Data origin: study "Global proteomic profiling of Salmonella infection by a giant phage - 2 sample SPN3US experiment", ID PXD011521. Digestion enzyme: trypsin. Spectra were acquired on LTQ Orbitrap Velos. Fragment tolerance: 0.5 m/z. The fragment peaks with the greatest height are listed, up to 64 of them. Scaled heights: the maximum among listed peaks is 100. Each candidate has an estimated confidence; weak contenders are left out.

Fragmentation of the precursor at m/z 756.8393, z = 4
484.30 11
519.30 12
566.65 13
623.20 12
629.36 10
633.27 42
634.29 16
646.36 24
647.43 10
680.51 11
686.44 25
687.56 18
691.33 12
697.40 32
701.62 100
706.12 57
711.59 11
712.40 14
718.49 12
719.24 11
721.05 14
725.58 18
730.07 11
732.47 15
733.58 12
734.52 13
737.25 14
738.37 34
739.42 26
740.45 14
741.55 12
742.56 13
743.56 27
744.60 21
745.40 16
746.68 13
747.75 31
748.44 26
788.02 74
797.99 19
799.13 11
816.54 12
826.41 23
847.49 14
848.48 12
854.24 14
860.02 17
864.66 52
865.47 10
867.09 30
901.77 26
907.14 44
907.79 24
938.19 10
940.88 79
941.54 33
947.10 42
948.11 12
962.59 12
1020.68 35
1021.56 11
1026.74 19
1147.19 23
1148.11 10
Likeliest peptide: GFTQDDAHIFC(cam)TEEQIRDEVNAC(cam)IR
Estimated confidence: confident
Modified residues: carbamidomethylation on C11 and carbamidomethylation on C23 | Formula: C126H194N38O45S2 | Matched intensity: 37% | Bond coverage: 10 of 24 | Order not shown by the fragments: G1-F2, A7-I9, F10-C11, E13-E19, A22-R25
Assigned peaks:
519.30	y4
633.27	y5
634.29	y5 isotope
697.40	b12^2
732.47	y6
788.02	y19^3
816.54	y13^2
826.41	b14^2 or y20^3
864.66	y21^3
867.09	y14^2
907.14	y22^3
940.88	y23^3
947.10	y15^2 or b16^2
1020.68	y16^2
1147.19	b19^2